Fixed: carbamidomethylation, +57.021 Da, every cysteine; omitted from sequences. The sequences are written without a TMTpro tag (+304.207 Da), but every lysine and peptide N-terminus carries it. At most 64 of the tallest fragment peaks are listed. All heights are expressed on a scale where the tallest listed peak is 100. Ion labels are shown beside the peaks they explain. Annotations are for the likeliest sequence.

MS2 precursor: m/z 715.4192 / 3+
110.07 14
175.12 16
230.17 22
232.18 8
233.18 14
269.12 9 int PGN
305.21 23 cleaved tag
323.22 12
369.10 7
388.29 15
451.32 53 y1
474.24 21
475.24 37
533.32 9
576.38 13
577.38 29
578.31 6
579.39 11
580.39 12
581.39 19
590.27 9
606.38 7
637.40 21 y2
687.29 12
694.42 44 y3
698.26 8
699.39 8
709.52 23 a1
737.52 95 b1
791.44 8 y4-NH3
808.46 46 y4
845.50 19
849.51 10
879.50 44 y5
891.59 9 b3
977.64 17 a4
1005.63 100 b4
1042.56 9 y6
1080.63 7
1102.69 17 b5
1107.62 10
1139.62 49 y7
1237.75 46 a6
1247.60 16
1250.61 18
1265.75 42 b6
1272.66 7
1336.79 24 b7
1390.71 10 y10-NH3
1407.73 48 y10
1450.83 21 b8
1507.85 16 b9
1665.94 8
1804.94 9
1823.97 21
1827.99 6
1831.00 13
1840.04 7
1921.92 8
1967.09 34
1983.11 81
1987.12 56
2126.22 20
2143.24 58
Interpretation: KPGNPYANGWK
Estimated confidence: 0.99
Modified residues: only the fixed ones; Chemical formula: C81[13C]21H157N19[15N]6O24; Calculated monoisotopic mass: 2143.2360 Da; From protein: RNA binding protein fox-1 homolog (Rbfox3, A6HL63); Taxon: Rattus norvegicus

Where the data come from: Material from Rattus norvegicus was analysed. Sample conditions: material: hippocampus; time: aged (70 weeks old at start); tmt mix: ethanol gavage and water gavage rats; fraction: 21. The digest was prepared with trypsin. Mass spectrometer used: Q Exactive HF.